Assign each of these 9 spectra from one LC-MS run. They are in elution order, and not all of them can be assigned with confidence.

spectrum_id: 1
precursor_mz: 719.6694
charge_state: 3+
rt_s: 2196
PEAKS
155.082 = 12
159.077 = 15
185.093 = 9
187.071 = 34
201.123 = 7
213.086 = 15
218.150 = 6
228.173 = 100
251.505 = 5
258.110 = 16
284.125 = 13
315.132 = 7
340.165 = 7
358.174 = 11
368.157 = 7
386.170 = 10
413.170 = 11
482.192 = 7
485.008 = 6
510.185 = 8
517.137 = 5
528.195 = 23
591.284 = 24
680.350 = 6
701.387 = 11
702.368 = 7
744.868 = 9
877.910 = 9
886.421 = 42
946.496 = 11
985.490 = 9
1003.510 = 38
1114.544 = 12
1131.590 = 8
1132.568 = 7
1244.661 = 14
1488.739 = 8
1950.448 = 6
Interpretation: GEAGAPGEEDIQGPTK[+57.0215]ADTEK (confidence 0.30)
Matched peaks:
| m/z | ion |
|---|---|
| 946.496 | y8 |
| 1003.510 | y9 |
| 1131.590 | y10 |
| 1244.661 | y11 |
| 680.350 | y12++ |
| 1488.739 | y13 |
| 744.868 | y13++ |
| 886.421 | y16++ |
| 187.071 | b2 |
| 258.110 | b3 |
| 315.132 | b4 |
| 386.170 | b5 |
| 985.490 | y9-H2O |
| 1114.544 | y10-NH3 |
| 877.910 | y16-NH3++ |
| 368.157 | b5-H2O |
| 159.077 | a2 |
| 358.174 | a5 |
| 155.082 | internal PG |
| 284.125 | internal PGE |
| 413.170 | internal PGEE |
| 528.195 | internal PGEED |

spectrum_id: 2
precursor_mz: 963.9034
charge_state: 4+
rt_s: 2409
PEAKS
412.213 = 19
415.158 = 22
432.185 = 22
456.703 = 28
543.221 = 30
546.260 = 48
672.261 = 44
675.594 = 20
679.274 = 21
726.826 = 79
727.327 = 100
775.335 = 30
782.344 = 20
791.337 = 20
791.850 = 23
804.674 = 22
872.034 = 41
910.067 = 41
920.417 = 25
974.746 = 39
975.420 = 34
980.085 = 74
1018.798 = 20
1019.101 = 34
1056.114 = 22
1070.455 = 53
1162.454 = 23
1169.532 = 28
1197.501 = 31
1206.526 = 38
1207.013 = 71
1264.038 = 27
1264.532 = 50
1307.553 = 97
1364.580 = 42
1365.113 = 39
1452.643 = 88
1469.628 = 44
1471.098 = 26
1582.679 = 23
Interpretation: DQGNQEQDPNISN[+0.9840]GEEEEEKEPGEVGTHNDNQER (confidence 0.40)
Matched peaks:
| m/z | ion |
|---|---|
| 546.260 | y4 |
| 775.335 | y6 |
| 456.703 | y7++ |
| 1070.455 | y9 |
| 1169.532 | y10 |
| 1452.643 | y13 |
| 726.826 | y13++ |
| 791.337 | y14++ |
| 1206.526 | y21++ |
| 804.674 | y21+++ |
| 1264.038 | y22++ |
| 1307.553 | y23++ |
| 872.034 | y23+++ |
| 1469.628 | y26++ |
| 980.085 | y26+++ |
| 415.158 | b4 |
| 543.221 | b5 |
| 672.261 | b6 |
| 1471.098 | b27++ |
| 782.344 | y14-H2O++ |
| 975.420 | y17-H2O++ |
| 1197.501 | y21-H2O++ |
| 1582.679 | y28-NH3++ |
| 727.327 | y13++ M+1 |
| 1264.532 | y22++ M+1 |

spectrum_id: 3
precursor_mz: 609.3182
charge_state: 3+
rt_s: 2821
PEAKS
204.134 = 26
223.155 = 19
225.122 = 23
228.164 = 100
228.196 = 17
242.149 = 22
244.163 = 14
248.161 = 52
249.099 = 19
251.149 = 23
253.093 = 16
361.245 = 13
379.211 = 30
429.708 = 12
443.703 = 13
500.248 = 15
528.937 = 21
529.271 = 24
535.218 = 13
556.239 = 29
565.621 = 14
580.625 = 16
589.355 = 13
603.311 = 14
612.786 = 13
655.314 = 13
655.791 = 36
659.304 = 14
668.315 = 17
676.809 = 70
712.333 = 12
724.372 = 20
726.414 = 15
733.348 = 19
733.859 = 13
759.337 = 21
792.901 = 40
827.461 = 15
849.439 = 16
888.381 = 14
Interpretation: LQHLENELTHDIITK, carrying a sodium ion in place of a proton (+21.982 Da) at an undetermined site (confidence 0.90)
Protein's organism: Homo sapiens
Matched peaks:
| m/z | ion |
|---|---|
| 248.161 | y2 |
| 361.245 | y3 |
| 589.355 | y5 |
| 726.414 | y6 |
| 827.461 | y7 |
| 603.311 | y10++ |
| 724.372 | y12++ |
| 792.901 | y13++ |
| 528.937 | y13+++ |
| 242.149 | b2 |
| 379.211 | b3 |
| 443.703 | b7++ |
| 500.248 | b8++ |
| 676.809 | b11++ |
| 733.348 | b12++ |
| 225.122 | b2-NH3 |
| 223.155 | internal HL-CO |
| 251.149 | internal HL |
| 253.093 | internal HD |
| 529.271 | y13+++ M+1 |

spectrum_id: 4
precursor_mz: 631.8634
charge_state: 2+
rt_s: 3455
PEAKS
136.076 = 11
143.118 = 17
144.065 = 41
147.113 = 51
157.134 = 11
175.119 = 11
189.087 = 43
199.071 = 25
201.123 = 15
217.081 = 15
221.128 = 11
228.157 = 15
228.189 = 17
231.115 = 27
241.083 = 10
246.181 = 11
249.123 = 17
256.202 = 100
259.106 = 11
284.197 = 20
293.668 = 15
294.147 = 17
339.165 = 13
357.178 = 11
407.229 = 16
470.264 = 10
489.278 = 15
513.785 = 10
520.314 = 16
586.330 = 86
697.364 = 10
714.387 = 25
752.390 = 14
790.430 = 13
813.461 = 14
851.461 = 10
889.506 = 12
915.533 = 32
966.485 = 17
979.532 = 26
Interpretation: [+42.0106]-KLSSWVLLM[+15.9949]K (confidence 0.60); alternatively K[+42.0106]LSSWVLLM[+15.9949]K (confidence 0.30)
Protein's organism: Homo sapiens
Matched peaks, assuming the first:
| m/z | ion |
|---|---|
| 147.113 | y1 |
| 294.147 | y2 |
| 407.229 | y3 |
| 520.314 | y4 |
| 979.532 | y8 |
| 284.197 | b2 |
| 915.533 | y8-CH4SO |
| 143.118 | a1 |
| 256.202 | a2 |

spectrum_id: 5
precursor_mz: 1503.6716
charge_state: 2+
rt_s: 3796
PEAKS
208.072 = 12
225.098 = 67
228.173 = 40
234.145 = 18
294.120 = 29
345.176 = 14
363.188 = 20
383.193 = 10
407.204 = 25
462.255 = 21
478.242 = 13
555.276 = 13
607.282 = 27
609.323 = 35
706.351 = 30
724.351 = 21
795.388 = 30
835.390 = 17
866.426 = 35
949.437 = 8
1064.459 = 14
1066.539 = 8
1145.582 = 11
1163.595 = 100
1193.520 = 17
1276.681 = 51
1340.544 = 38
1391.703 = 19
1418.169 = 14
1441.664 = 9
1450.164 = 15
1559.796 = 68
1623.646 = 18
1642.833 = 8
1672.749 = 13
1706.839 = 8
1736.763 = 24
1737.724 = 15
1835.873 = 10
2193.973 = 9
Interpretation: unidentified

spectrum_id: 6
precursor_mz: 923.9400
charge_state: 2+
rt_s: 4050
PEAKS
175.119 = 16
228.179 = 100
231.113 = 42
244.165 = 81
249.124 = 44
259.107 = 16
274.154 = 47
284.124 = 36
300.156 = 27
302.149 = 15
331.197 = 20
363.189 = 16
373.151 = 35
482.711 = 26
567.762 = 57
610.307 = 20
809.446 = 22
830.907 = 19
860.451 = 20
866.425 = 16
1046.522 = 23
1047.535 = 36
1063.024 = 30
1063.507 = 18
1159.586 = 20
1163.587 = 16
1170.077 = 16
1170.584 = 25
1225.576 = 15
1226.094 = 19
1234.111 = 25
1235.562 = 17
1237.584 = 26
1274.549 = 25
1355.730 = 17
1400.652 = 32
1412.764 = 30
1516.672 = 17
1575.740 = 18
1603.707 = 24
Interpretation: ADLFYDVEALDLESPK with a sodium ion in place of a proton (+21.982 Da); the site is not settled (confidence 0.40)
Matched peaks:
| m/z | ion |
|---|---|
| 244.165 | y2 |
| 331.197 | y3 |
| 1237.584 | y11 |
| 1400.652 | y12 |
| 830.907 | y14++ |
| 300.156 | b3 |
| 1274.549 | b11 |
| 1516.672 | b13 |
| 1603.707 | b14 |

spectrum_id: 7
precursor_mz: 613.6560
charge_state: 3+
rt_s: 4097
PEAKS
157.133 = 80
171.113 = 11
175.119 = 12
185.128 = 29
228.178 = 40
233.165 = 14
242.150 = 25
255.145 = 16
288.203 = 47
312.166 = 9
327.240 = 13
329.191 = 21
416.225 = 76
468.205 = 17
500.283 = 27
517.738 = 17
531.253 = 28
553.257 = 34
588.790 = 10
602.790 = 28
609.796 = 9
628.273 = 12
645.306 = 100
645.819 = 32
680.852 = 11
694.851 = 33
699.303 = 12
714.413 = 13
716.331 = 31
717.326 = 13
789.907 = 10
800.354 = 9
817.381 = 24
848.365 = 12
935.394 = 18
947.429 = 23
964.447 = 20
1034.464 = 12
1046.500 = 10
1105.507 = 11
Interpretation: FLEQELETITIPDLR plus a sodium ion in place of a proton (+21.982 Da), site not determined (confidence 0.40)
Matched peaks:
| m/z | ion |
|---|---|
| 175.119 | y1 |
| 288.203 | y2 |
| 500.283 | y4 |
| 714.413 | y6 |
| 789.907 | y13++ |
| 233.165 | a2 |

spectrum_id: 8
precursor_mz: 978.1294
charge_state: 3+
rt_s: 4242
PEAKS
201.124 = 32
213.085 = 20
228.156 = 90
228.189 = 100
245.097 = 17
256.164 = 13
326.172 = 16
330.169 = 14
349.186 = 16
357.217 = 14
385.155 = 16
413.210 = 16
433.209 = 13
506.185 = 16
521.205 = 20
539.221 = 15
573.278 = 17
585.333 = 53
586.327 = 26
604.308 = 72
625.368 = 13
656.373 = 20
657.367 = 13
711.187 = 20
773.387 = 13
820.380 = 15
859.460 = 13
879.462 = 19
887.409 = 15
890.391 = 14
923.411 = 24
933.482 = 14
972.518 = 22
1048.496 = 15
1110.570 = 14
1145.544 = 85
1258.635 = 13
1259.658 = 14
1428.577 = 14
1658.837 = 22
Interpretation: EVYM[+15.9949]PSSIFQDDFVIPDISEPGTW[+15.9949]K (confidence 0.30); alternatively EVYM[+15.9949]PSSIFQDDFVIPDISEP[+15.9949]GTWK (confidence 0.10)
Matched peaks, assuming the first:
| m/z | ion |
|---|---|
| 349.186 | y2 |
| 604.308 | y5 |
| 820.380 | y7 |
| 933.482 | y8 |
| 1048.496 | y9 |
| 1145.544 | y10 |
| 573.278 | y10++ |
| 1258.635 | y11 |
| 539.221 | b4 |
| 923.411 | b8 |
| 1428.577 | b12 |
| 433.209 | y3-NH3 |
| 521.205 | b4-H2O |
| 201.124 | a2 |
| 326.172 | internal IPD |
| 506.185 | internal FQDD |

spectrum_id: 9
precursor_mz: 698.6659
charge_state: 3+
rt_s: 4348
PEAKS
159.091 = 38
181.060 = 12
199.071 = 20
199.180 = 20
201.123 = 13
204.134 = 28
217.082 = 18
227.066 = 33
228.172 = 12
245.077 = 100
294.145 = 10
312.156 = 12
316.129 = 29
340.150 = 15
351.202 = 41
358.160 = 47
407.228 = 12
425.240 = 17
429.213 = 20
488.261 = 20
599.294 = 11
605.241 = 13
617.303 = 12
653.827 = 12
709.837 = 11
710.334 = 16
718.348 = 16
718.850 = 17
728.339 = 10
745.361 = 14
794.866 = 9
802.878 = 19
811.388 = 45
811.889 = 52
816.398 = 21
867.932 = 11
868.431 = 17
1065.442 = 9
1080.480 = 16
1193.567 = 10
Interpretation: EDLIWELLNQAQEHFGK and an aluminium ion in place of three protons (+23.958 Da), position not fixed by the fragments (confidence 0.90)
Protein's organism: Homo sapiens
Matched peaks:
| m/z | ion |
|---|---|
| 204.134 | y2 |
| 351.202 | y3 |
| 488.261 | y4 |
| 617.303 | y5 |
| 745.361 | y6 |
| 816.398 | y7 |
| 245.077 | b2 |
| 358.160 | b3 |
| 599.294 | y5-H2O |
| 728.339 | y6-NH3 |
| 710.334 | y12-H2O++ |
| 227.066 | b2-H2O |
| 340.150 | b3-H2O |
| 217.082 | a2 |
| 159.091 | imm W |

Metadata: The biological source of the sample is Homo sapiens. Protease used: trypsin. Fragmented by HCD.